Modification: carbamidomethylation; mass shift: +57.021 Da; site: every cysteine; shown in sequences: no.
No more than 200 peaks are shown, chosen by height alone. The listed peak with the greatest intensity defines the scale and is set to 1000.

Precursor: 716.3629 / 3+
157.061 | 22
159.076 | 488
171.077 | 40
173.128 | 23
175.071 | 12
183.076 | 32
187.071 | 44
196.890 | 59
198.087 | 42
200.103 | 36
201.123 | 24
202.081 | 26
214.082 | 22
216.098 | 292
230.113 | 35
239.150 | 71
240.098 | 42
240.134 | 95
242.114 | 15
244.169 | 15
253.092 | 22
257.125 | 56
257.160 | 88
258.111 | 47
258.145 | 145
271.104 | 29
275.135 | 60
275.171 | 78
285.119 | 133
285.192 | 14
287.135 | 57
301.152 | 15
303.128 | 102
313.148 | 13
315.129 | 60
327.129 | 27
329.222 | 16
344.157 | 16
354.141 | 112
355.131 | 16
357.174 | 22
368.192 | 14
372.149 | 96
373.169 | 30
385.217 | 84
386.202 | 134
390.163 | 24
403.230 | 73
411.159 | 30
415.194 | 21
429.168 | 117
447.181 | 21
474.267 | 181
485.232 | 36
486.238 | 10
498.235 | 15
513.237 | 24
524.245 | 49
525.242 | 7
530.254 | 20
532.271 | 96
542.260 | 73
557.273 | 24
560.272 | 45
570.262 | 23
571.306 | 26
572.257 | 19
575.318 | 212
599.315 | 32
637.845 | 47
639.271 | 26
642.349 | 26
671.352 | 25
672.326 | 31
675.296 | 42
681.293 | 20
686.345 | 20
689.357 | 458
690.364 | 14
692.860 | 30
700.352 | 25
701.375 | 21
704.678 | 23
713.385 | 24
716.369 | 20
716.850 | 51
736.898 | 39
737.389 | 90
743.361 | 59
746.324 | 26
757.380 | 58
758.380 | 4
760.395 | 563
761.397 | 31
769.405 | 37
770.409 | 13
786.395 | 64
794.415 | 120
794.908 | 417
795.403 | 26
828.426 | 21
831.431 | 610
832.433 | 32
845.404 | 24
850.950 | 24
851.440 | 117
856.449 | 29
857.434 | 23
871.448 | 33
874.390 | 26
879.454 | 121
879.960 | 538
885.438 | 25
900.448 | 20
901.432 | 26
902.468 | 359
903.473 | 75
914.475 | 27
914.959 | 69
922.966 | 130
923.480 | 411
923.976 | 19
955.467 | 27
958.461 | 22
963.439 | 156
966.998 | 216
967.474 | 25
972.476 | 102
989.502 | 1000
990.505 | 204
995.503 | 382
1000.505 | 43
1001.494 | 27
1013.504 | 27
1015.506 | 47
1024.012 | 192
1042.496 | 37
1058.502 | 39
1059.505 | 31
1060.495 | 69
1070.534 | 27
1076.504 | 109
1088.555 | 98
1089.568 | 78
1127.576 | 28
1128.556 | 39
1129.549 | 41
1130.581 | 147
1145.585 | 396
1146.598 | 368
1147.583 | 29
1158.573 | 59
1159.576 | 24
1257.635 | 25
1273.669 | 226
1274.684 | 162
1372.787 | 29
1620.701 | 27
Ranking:
1. TGGSSGIDAQKGVSAAANTAQQK [99%]
Calculated monoisotopic mass: 2146.0614 Da
Mass error: +2.5 ppm
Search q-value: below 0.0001
Precursor neutral mass: 2146.067 Da
Stretches of unproven order: T1-G2, Q22-K23
Annotated peaks: int. SS-H2O at 157.061, b2 at 159.076, int. SS at 175.071, int. DA at 187.071, b3-H2O at 198.087, int. AQ at 200.103, int. GGS at 202.081, b3 at 216.098, int. SAA at 230.113, int. QQ at 257.125, y2-H2O at 257.160, y2-NH3 at 258.145, a4 at 275.135, y2 at 275.171, b4-H2O at 285.119, int. KGV at 285.192, int. ANT at 287.135, int. TAQ at 301.152, b4 at 303.128, int. DAQ at 315.129, int. GIDA at 357.174, b5-H2O at 372.149, int. SGID at 373.169, y3-H2O at 385.217, y3-NH3 at 386.202, b5 at 390.163, y3 at 403.230, int. NTAQ at 415.194, b6-H2O at 429.168, b6 at 447.181, y4 at 474.267, b12(2+) at 530.254, a7 at 532.271, b7-H2O at 542.260, b7 at 560.272, y5 at 575.318, y6-H2O at 671.352, y6-NH3 at 672.326, b8 at 675.296, y6 at 689.357, y6 isotope at 690.364, y14-NH3(2+) at 692.860, y14(2+) at 701.375, y15(2+) at 736.898, y7-NH3 at 743.361, b9 at 746.324, y7 at 760.395, y7 isotope at 761.397, y16(2+) at 794.415, y8 at 831.431, y8 isotope at 832.433, y17(2+) at 850.950, b10 at 874.390, y18(2+) at 879.454, y9-NH3 at 885.438, y9 at 902.468, y9 isotope at 903.473, y19-NH3(2+) at 914.475, y19(2+) at 922.966, y10-NH3 at 972.476, y10 at 989.502, y10 isotope at 990.505, y11 at 1088.555, y11 isotope at 1089.568, y12-H2O at 1127.576, y12-NH3 at 1128.556, a13 at 1130.581, y12 at 1145.585, y12 isotope at 1146.598, b13 at 1158.573, b13 isotope at 1159.576, y13 at 1273.669

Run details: Origin (species): Sordaria macrospora. Sample details: strain: R19027 (wild type); genotype: wild type; genome: PRJNA391581; material: mycelium; time: 7 days; medium: BMM liquid medium; method: trypsin digestion, pH 8. Proteolysis was carried out with trypsin.